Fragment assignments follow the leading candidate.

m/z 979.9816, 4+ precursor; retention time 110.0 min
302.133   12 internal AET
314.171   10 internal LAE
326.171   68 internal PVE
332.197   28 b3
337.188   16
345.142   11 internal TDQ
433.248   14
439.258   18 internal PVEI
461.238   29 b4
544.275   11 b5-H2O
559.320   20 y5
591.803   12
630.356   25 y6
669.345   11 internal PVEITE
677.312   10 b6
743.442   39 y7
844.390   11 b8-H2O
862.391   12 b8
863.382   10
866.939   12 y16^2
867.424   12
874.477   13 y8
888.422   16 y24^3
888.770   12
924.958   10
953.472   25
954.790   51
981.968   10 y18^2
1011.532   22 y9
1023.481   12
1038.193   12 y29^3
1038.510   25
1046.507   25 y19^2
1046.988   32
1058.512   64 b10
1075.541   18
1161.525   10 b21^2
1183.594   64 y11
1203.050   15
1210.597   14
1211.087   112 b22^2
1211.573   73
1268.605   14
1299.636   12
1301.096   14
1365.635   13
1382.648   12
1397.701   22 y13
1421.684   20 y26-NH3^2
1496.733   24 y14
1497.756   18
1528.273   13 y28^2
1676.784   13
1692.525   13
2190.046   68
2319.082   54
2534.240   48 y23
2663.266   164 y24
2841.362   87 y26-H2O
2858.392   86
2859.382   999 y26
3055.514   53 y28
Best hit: FLAETDQGPVPVEITEVEDDHVVVDGN[Deamidated]HMLAGQNLK 0.95
PTMs: deamidation on N27 | Elemental formula: C170H266N44O60S | Monoisotopic mass: 3915.8837 Da | Share of listed intensity explained: 76% | Backbone bonds with an ion: 20 of 35 | Precursor neutral mass: 3915.897 Da | Order not shown by the fragments: F1-A3, T5-D6, P9-V10, P11-V12, I14-V17, V24-D25, G26-N27, G32-K36

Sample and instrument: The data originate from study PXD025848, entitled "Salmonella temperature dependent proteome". Taxonomy: Salmonella enterica subsp. enterica serovar Typhimurium str. 14028S. The sample: strain: 14028s (NCTC 12023); genotype: wild type; material: whole cell lysate; treatment: growth temperature 20 °C; medium: LB medium. Digestion: trypsin. Instrument for these spectra: Q Exactive.